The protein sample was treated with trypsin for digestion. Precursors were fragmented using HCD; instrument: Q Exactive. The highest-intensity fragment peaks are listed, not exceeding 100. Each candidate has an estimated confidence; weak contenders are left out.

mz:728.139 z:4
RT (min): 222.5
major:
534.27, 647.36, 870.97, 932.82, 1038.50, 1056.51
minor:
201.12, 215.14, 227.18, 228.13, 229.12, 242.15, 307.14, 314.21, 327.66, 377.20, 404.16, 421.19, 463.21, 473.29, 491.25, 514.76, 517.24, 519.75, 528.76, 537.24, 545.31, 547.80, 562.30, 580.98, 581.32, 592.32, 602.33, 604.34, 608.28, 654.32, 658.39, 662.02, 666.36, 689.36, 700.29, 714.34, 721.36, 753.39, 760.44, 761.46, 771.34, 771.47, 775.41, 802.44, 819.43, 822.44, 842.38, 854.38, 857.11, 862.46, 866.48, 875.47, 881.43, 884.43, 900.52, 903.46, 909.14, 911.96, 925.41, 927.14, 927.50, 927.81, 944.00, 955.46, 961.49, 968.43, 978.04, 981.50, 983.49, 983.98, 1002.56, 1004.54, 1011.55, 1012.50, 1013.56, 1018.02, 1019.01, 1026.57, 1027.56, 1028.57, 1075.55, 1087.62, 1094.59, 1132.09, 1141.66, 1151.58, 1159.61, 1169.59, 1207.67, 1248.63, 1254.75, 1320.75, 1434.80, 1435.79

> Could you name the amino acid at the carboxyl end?
Lysine (K).

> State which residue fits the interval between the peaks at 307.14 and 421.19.
gap=114.05; residue=asparagine (N); residue mass=114.04

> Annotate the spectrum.
y(2) (307.14), y(3) (421.19), y(4) (534.27), y(5) (647.36), y(6) (760.44), y(7) (875.47), y(9) (1087.62), y(14)++ (822.44), y(15)++ (870.97), y(15)+++ (580.98), y(17)++ (978.04), y(18)++ (1013.56), y(20)++ (1159.61), y(22)+++ (857.11), y(24)+++ (909.14), y(25)+++ (932.82), b(3) (242.15), b(6) (592.32), b(7) (721.36), b(8) (884.43), b(9) (955.46), b(10) (1056.51), b(10)++ (528.76), b(11) (1169.59), b(17)++ (911.96), b(18)++ (961.49), b(20)++ (1075.55), b(21)++ (1132.09), y(3)-NH3 (404.16), y(4)-NH3 (517.24), y(15)-NH3++ (862.46), b(10)-H2O (1038.50), b(10)-H2O++ (519.75), b(11)-H2O (1151.58), b(12)-H2O (1248.63), internal-LD-CO (201.12), internal-TI (215.14), internal-IL (227.18), internal-LN (228.13), internal-LD (229.12), internal-PGVRED (654.32), y(15)+++ iso1 (581.32)

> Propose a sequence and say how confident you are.
IAGVNHEYATIPGVREDVLDILLNC[Carbamidomethyl]K, 99%

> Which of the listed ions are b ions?
b3, b6, b7, b8, b9, b10, b11, b17, b18, b20 and b21.

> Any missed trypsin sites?
1, C-terminal to R15.